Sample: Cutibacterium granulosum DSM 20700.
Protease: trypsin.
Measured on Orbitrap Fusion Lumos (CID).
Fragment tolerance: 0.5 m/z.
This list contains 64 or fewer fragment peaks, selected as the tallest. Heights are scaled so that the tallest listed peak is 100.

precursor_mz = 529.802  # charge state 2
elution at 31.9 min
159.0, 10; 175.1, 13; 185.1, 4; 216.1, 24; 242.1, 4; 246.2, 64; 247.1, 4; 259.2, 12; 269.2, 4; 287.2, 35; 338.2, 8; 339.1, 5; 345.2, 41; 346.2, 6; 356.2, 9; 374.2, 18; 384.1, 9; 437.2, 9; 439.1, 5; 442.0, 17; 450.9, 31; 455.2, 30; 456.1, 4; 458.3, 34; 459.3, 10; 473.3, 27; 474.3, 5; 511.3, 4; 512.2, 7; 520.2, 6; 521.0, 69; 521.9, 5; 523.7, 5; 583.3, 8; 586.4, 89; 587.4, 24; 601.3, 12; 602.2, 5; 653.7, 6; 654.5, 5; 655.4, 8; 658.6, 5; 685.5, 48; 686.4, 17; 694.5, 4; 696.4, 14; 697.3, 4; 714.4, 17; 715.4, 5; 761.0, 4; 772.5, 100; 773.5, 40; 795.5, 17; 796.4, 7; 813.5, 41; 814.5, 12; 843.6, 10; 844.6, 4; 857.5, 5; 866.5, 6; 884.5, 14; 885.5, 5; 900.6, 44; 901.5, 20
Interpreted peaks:
175.1  y1 +R
246.2  y2 +A
345.2  y3 +V
458.3  y4 +L
586.4  y5 +Q
685.5  y6 +V
772.5  y7 +S
843.6  y8 +A
900.6  y9 +G
450.9  y9^2+
159.0  b2 +SA
216.1  b3 +G
287.2  b4 +A
374.2  b5 +S
473.3  b6 +V
601.3  b7 +Q
714.4  b8 +L
813.5  b9 +V
884.5  b10 +A
442.0  y9-H2O^2+
269.2  b4-H2O
356.2  b5-H2O
455.2  b6-H2O
583.3  b7-H2O
696.4  b8-H2O
795.5  b9-H2O
866.5  b10-H2O
259.2  a4
521.0  precursor-H2O^2+
456.1  b6-H2O isotope
459.3  y4 isotope
474.3  b6 isotope
587.4  y5 isotope
602.2  b7 isotope
686.4  y6 isotope
715.4  b8 isotope
773.5  y7 isotope
814.5  b9 isotope
844.6  y8 isotope
885.5  b10 isotope
901.5  y9 isotope
Match: SAGASVQLVAR (almost certain)
Chemical formula: C44H79N15O15
Bonds covered: 9 of 10
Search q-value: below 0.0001
Observed mass: 1057.589 Da